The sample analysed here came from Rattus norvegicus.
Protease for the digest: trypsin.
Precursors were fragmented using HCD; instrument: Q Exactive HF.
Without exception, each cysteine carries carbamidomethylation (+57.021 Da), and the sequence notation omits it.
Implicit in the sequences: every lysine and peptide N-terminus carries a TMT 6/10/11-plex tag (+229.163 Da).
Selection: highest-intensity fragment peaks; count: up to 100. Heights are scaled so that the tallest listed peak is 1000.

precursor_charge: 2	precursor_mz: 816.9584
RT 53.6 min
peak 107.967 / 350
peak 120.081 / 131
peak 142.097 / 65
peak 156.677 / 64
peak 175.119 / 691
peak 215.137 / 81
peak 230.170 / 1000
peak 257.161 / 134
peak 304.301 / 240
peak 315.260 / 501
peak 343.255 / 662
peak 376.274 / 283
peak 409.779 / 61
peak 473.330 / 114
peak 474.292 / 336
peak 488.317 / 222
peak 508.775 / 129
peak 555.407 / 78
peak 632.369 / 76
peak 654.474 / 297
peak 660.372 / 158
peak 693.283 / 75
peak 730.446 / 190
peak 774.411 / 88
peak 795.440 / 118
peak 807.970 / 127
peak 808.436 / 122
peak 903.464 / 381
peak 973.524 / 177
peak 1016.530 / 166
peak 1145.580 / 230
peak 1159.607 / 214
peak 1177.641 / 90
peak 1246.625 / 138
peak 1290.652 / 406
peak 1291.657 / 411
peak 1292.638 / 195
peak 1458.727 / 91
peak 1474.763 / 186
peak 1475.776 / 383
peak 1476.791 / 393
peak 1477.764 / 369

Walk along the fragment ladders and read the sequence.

The neutral mass of the precursor (m/z 816.9584, 2+) is 1631.902 Da.

y ladder as read from the C-terminus, with water plus a proton (19.018) as the base:
y1 175.119: +156.101 = R
y(n) 488.317: +313.198 = a stretch that the mass alone does not identify
y(n) 730.446: +242.129 = a gap that fits E + L/I (order open)
y(n) 973.524: +243.078 = a gap that fits D + Q, or E + N (order open)
y(n) 1159.607: +186.083 = W
y(n) 1290.652: +131.045 = M
Taking the last y ion from MH+ leaves 342.26 = L/I with the terminal +229.16

We read the b series from the N-terminus, starting from a proton (1.007):
b1 343.255: +342.248 = L/I with the terminal +229.16
b2 474.292: +131.037 = M
b3 660.372: +186.080 = W
b4 774.411: +114.039 = N
b5 903.464: +129.053 = E
b6 1016.530: +113.066 = L/I
b7 1145.580: +129.050 = E
b8 1246.625: +101.045 = T
From the last b ion to the whole peptide (MH+, less water): 368.27 = a stretch that the mass alone does not identify

Between the cleavages of b 1246.625 and y 175.119, by the precursor mass: 212.17 = a stretch that the mass alone does not identify

From these steps alone: LMWNELET[212.17 Da]R. L is written for L/I.

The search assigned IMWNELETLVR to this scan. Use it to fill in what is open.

LV accounts for the 212.17 gap (calc. 212.152).
Its calculated mass is 1631.891 Da, and the precursor gives 1631.902.

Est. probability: 0.99
Annotation:
y1: 175.12
internal-TL: 215.14
tag ion: 230.17
y2-NH3: 257.16
a1: 315.26
b1: 343.26
b2: 474.29
y4: 488.32
a3: 632.37
b3: 660.37
y6: 730.45
b4: 774.41
precursor-NH3^2+: 808.44
b5: 903.46
y8: 973.52
b6: 1016.53
b7: 1145.58
y9: 1159.61
b8: 1246.63
y10: 1290.65
y10 isotope: 1291.66